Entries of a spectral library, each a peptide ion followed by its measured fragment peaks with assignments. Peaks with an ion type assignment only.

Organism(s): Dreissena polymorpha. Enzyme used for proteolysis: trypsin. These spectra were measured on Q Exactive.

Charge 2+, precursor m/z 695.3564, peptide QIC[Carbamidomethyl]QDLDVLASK
1. 129.10 | 85 <y1-H2O>
2. 130.09 | 25 <y1-NH3>
3. 133.04 | 75 <immonium C(cam)>
4. 147.11 | 45 <y1>
5. 214.15 | 100 <a2>
6. 224.14 | 24 <b2-H2O>
7. 225.12 | 16 <b2-NH3>
8. 234.15 | 59 <y2>
9. 242.15 | 25 <b2>
10. 289.10 | 20 <int(C[Carbamidomethyl]Q)>
11. 305.18 | 50 <y3>
12. 385.15 | 27 <b3-NH3>
13. 404.12 | 21 <int(C[Carbamidomethyl]QD)>
14. 418.27 | 41 <y4>
15. 517.34 | 29 <y5>
16. 632.36 | 23 <y6>
17. 686.35 | 25 <precursor-H2O(2+)>
18. 745.45 | 25 <y7>
19. 855.36 | 40 <b7-H2O>
20. 860.47 | 38 <y8>
21. 954.43 | 25 <b8-H2O>
22. 971.50 | 23 <y9-NH3>
23. 988.54 | 18 <y9>
24. 1148.56 | 38 <y10>
Confidence: 0.99